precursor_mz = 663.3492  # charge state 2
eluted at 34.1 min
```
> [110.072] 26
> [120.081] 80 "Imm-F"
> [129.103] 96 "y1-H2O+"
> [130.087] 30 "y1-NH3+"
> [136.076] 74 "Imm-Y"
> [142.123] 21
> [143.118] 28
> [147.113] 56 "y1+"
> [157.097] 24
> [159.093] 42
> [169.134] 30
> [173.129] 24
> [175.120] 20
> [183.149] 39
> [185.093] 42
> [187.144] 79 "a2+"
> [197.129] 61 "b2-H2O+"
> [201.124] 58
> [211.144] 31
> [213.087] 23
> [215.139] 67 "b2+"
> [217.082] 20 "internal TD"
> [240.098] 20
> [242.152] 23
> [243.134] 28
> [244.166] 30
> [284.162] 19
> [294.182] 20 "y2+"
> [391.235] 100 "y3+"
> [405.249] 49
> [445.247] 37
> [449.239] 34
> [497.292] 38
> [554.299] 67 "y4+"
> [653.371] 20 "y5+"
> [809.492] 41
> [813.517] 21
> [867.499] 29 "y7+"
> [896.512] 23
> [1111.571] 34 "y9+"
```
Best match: LTDETLVYPFK
Est. probability: 90%
Other possibilities: none
Modified residues: none
Elemental formula: C63H96N12O19
Calculated mass: 1324.6915 Da
Intensity explained: 52%
Bond coverage: 7 of 10
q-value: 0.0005
Measured neutral mass: 1324.684 Da

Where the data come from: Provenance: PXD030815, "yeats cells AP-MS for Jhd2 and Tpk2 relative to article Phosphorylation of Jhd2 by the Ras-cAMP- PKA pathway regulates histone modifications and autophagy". Derived from Saccharomyces cerevisiae. Recorded for this sample: material: affinity-purified protein complexes from cell lysate; medium: YPD rich medium; time: grown to OD600 1.0; extract: anti-FLAG or IgG bead affinity purification, on-bead trypsin digest. Digestion enzyme: trypsin. Instrument and fragmentation method: Q Exactive HF, HCD.